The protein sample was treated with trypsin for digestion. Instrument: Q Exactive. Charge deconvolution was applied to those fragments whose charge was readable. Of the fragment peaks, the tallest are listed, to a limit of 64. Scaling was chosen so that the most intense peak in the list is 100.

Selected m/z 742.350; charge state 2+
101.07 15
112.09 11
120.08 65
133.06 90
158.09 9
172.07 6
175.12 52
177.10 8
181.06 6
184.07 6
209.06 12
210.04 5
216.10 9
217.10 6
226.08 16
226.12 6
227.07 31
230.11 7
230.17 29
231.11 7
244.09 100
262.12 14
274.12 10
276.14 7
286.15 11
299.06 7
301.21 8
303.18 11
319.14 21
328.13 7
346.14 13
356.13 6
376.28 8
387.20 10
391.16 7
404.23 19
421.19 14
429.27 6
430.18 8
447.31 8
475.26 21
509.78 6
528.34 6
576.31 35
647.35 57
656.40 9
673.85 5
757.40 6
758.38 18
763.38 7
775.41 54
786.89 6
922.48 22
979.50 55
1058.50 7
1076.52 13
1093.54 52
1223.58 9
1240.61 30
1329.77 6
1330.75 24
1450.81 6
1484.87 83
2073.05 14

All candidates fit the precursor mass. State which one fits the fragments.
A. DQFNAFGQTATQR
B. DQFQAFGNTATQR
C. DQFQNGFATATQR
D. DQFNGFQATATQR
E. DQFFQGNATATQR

Candidate D. Compare the matched b and y ions: 10 for A, 9 for B, 10 for C, 13 for D and 10 for E.

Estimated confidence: 0.99
Ion assignments:
mz,ion
175.12,y1
303.18,y2
404.23,y3
475.26,y4
576.31,y5
647.35,y6
775.41,y7
922.48,y8
979.50,y9
1093.54,y10
1240.61,y11
244.09,b2
391.16,b3
158.09,y1-NH3
286.15,y2-NH3
387.20,y3-NH3
757.40,y7-H2O
758.38,y7-NH3
1076.52,y10-NH3
1223.58,y11-NH3
226.08,b2-H2O
227.07,b2-NH3
216.10,a2
172.07,int NG
230.11,int TQ
262.12,int FN
276.14,int QF
319.14,int FNG
101.07,immonium Q
112.09,immonium R-NH3
120.08,immonium F